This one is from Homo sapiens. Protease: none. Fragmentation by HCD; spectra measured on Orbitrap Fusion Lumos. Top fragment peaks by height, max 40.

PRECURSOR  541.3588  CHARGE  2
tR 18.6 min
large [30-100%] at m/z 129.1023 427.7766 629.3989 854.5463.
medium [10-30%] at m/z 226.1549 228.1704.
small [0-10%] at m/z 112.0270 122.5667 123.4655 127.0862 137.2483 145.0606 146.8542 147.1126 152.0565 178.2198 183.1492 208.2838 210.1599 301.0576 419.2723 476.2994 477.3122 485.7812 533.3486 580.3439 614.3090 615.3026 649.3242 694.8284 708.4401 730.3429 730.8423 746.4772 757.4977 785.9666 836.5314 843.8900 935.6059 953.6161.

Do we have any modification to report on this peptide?
No modifications to list.

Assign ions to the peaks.
  147.1126 y1
  629.3989 y6
  757.4977 y7
  854.5463 y8
  427.7766 y8 2+
  953.6161 y9
  477.3122 y9 2+
  228.1704 b2
  708.4401 b7
  935.6059 b9
  129.1023 y1-H2O
  836.5314 y8-H2O
  210.1599 b2-H2O
  533.3486 b5-NH3
  226.1549 internal PK
  580.3439 internal PKPTGV

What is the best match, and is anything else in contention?
KVPKPTGVKK
Match confidence: firm
Close rivals: none close

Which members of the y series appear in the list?
y1, y6, y7, y8 and y9.

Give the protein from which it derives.
Serine/threonine-protein kinase MRCK beta (CDC42BPB, Q9Y5S2), residues 1103 to 1112.

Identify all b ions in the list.
b2, b7 and b9.